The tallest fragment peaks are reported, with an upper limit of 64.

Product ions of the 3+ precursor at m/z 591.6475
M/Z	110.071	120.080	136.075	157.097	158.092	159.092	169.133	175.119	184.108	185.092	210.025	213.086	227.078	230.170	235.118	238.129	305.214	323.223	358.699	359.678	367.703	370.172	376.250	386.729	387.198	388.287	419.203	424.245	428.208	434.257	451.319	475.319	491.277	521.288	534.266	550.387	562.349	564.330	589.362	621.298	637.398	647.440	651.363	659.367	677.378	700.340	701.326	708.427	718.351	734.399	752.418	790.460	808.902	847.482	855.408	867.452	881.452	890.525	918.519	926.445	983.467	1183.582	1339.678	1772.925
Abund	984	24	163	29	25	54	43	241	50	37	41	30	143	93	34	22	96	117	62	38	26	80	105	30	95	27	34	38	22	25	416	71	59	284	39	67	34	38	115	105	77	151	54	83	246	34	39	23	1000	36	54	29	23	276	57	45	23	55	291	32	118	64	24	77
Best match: [TMTpro]-Q[Deamidated]GVSIGAHPSFPDR
Conf.: 99%
PTMs: a TMTpro tag on the N-terminus and deamidation on Q1; Calculated mass: 1771.9178 Da; Measured neutral mass: 1771.921 Da
Annotation:
110.071  immonium H
120.080  immonium F
157.097  internal GV
158.092  y_1-NH3+
175.119  y_1+
185.092  internal PS
213.086  internal PD
235.118  internal HP
305.214  cleaved tag
359.678  y_6++
370.172  y_3-NH3+
387.198  y_3+
419.203  y_7-H2O++
428.208  y_7++
434.257  b_1+
491.277  b_2+
534.266  y_4+
562.349  a_3+
621.298  y_5+
659.367  b_4-H2O+
677.378  b_4+
700.340  y_6-H2O+
701.326  y_6-NH3+
718.351  y_6+
790.460  b_5+
847.482  b_6+
855.408  y_7+
890.525  a_7+
918.519  b_7+
926.445  y_8+
983.467  y_9+
1183.582  y_11+
1339.678  y_13+
1772.925  parent+

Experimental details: Protease used: trypsin. The mass spectrometer used for acquisition was Orbitrap Exploris 480. The peak lists were processed by MaxQuant, which moves fragments of known charge to their 1+ m/z.